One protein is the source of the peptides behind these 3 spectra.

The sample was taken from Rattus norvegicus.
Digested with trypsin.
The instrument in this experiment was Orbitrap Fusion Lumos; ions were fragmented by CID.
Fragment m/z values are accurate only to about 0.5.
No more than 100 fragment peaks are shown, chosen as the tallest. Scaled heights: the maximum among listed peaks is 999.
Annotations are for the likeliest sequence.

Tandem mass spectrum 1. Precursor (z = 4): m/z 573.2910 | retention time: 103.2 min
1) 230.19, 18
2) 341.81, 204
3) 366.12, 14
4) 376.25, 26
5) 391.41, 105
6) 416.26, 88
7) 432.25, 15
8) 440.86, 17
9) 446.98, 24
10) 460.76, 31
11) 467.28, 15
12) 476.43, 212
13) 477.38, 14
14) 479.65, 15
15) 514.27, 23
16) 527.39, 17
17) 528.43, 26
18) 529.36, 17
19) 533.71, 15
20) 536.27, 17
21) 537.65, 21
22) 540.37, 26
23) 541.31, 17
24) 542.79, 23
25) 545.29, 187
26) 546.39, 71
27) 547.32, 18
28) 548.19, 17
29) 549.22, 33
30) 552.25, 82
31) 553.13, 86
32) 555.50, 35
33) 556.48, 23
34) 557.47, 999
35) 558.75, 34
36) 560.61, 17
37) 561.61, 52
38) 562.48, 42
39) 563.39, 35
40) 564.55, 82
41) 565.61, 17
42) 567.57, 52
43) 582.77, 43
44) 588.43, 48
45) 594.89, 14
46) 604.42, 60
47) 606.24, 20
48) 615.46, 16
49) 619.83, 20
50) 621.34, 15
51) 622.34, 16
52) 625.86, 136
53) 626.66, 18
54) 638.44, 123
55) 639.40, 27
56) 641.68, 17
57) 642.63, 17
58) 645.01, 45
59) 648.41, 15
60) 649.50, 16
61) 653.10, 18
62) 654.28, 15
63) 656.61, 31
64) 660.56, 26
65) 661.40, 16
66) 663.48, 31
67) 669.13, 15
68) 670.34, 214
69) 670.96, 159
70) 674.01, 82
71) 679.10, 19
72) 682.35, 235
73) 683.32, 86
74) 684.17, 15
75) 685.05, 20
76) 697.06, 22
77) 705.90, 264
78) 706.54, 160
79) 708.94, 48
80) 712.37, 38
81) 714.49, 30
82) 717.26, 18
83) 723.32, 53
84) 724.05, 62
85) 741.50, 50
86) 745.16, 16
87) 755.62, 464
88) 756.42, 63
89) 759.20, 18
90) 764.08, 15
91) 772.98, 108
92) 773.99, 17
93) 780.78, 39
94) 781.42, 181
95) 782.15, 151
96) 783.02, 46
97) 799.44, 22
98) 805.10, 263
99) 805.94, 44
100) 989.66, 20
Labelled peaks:
mz,ion
416.26,y3
545.29,y4
682.35,y5
341.81,y5 2+
781.42,y6
391.41,y6 2+
476.43,y8 2+
714.49,y12 2+
588.43,b3
670.34,b9 2+
755.62,b11 2+
805.10,b12 2+
625.86,b14 3+
546.39,y4 isotope
683.32,y5 isotope
Peptide: [TMT6plex]-DRSQM[Oxidation]PYTDAVVHEIQR
Match confidence: very strong

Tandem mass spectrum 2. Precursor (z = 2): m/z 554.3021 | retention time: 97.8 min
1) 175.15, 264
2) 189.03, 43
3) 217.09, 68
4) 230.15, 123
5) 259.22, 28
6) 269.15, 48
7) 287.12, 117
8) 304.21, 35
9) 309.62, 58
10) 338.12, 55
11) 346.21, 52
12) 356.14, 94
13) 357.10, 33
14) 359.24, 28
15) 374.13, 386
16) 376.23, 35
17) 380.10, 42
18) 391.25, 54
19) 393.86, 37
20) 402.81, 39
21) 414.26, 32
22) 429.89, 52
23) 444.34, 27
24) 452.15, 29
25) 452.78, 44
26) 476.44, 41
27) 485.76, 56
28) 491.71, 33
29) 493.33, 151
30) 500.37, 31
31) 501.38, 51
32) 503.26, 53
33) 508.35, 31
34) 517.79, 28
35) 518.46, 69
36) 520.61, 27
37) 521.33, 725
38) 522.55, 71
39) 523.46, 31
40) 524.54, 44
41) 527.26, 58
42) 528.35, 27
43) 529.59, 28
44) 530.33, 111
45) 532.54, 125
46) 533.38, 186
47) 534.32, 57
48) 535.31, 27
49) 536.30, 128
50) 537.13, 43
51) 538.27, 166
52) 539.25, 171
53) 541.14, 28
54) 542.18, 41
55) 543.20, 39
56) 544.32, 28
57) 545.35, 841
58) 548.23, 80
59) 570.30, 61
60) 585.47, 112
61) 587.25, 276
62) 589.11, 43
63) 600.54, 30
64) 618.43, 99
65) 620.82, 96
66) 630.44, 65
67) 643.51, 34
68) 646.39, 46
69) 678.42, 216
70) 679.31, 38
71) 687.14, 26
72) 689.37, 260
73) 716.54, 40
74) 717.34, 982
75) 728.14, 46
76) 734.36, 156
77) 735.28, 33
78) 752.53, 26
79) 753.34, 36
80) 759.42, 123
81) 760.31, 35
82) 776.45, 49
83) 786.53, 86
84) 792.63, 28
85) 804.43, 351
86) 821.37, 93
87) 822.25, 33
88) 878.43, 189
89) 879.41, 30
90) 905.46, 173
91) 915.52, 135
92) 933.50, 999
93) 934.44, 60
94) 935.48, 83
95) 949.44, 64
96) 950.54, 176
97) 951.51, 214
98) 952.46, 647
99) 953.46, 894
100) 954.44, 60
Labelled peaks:
mz,ion
175.15,y1
304.21,y2
391.25,y3
587.25,y5
734.36,y6
821.37,y7
374.13,b2
521.33,b3
618.43,b4
717.34,b5
804.43,b6
933.50,b7
570.30,y5-NH3
356.14,b2-H2O
503.26,b3-H2O
915.52,b7-H2O
259.22,a1
346.21,a2
493.33,a3
689.37,a5
905.46,a7
287.12,b1 or y2-NH3
545.35,p-H2O 2+
357.10,b2-H2O isotope
735.28,y6 isotope
822.25,y7 isotope
934.44,b7 isotope
Peptide: [TMT6plex]-GSFPVSER
Match confidence: very strong

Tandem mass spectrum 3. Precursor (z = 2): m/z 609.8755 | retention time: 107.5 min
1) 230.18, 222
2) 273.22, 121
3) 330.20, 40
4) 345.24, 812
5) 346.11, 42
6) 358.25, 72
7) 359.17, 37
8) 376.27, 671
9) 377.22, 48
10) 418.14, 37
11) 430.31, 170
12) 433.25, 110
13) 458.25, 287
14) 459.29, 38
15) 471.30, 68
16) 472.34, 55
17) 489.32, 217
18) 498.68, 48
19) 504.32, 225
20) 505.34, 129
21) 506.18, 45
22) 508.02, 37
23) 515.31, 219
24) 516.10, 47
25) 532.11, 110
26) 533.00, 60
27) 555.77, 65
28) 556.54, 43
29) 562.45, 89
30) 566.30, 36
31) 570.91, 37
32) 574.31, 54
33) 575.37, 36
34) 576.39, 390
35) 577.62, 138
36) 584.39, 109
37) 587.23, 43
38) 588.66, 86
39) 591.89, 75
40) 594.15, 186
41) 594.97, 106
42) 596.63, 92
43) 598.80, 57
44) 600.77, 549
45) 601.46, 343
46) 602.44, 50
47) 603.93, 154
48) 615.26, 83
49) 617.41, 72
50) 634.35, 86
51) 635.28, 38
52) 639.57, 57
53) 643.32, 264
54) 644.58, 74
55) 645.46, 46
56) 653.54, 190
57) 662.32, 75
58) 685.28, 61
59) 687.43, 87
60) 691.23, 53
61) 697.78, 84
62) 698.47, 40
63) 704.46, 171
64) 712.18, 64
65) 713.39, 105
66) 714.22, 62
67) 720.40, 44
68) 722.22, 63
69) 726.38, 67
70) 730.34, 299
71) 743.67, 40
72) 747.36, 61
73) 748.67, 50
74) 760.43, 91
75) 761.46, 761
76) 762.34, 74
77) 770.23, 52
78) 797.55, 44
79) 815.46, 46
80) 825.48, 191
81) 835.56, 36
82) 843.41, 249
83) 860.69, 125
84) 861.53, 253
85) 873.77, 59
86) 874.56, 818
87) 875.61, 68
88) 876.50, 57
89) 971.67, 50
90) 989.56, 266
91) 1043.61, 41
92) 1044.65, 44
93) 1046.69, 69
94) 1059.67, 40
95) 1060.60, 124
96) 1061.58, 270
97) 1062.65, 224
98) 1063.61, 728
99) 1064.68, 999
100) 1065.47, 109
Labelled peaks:
mz,ion
376.27,y1
489.32,y2
576.39,y3
704.46,y4
761.46,y5
874.56,y6
345.24,b1
458.25,b2
515.31,b3
643.32,b4
730.34,b5
843.41,b6
358.25,y1-H2O
471.30,y2-H2O
687.43,y4-NH3
713.39,b5-NH3
825.48,b6-H2O
430.31,a2
815.46,a6
600.77,p-H2O 2+
377.22,y1 isotope
459.29,b2 isotope
714.22,b5-NH3 isotope
762.34,y5 isotope
875.61,y6 isotope
Peptide: [TMT6plex]-DIGQSIK[TMT6plex]
Match confidence: very strong

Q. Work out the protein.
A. Cytochrome P450 2C11 (Cyp2c11, P08683).

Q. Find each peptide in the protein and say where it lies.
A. DIGQSIK (49-55), GSFPVSER (98-105), DRSQMPYTDAVVHEIQR (341-357).

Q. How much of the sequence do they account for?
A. Out of 500 residues, 32; that is 6%.